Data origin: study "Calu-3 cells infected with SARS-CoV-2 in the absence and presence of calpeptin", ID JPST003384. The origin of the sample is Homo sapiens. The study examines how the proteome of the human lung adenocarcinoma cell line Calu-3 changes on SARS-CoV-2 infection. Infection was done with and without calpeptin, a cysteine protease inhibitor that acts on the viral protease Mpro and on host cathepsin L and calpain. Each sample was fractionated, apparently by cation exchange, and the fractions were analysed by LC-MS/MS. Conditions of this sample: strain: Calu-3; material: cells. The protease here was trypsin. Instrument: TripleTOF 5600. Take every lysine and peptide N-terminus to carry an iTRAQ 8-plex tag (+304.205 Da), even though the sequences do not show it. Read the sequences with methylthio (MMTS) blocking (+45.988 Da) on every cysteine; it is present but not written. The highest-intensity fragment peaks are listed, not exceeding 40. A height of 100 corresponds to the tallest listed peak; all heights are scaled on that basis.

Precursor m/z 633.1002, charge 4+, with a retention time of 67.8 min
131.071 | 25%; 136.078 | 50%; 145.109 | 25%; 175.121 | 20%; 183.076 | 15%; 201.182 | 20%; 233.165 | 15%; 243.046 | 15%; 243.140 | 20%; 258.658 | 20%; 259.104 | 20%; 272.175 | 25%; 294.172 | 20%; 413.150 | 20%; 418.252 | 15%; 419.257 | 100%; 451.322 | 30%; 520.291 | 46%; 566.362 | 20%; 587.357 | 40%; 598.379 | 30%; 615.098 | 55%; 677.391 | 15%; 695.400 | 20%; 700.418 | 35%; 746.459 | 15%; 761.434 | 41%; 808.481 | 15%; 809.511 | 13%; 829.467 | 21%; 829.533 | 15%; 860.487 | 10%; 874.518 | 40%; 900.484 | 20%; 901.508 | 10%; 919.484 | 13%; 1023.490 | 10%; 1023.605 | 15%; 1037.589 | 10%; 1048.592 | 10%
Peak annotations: {"451.322": "y1 +K", "566.362": "y2 +D", "695.400": "y3 +E", "808.481": "y4 +L", "419.257": "b1 +N", "587.357": "b3 +PA", "700.418": "b4 +L", "829.467": "b5 +E", "677.391": "y3-H2O"}
Best match: NPALEAFLAQFSQLEDK, probability 90%
PTMs: only the fixed ones
Precursor error: -0.8 ppm
Cleavages seen: 8 of 16
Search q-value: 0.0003
Measured neutral mass: 2528.372 Da
Stretches of unproven order: P2-A3, A6-Q13